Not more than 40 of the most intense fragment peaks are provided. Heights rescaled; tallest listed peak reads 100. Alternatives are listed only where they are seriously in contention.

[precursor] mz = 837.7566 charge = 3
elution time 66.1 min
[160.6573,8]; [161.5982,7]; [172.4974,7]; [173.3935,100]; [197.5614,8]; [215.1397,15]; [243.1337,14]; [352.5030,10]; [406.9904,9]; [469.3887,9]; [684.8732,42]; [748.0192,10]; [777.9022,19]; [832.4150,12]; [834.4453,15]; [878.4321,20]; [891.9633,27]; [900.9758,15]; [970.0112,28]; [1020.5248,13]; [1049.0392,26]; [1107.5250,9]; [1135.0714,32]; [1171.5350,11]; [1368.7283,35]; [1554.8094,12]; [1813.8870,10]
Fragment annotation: 1368.7283 = y13, 684.8732 = y13^2, 1554.8094 = y14 +W, 777.9022 = y14^2, 834.4453 = y15^2 +I, 891.9633 = y16^2 +D, 970.0112 = y18^2 +GV, 1020.5248 = y19^2 +T, 1049.0392 = y20^2 +G, 1135.0714 = y22^2 +GD, 243.1337 = b2 +IE, 215.1397 = a2
Likeliest peptide: IEGDGTGVDIWPAAQHVFDTALAK
Match confidence: probable, 90%
Lower-ranked matches: nothing close
Mods: none; Calculated mass: 2510.2442 Da; Error: +1.5 ppm; Bonds covered: 8 of 23; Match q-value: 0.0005; Precursor neutral mass: 2510.248 Da; Specificity: one end was not made by the enzyme

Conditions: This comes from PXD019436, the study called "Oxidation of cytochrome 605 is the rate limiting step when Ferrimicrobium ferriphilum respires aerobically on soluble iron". Organism of origin: Ferrimicrobium acidiphilum DSM 19497. Recorded for this sample: run type: fraction series; strain: DSM 19497; material: cells; fraction: basic reverse phase fraction 01. Digest: trypsin. Measured on Orbitrap Fusion (HCD).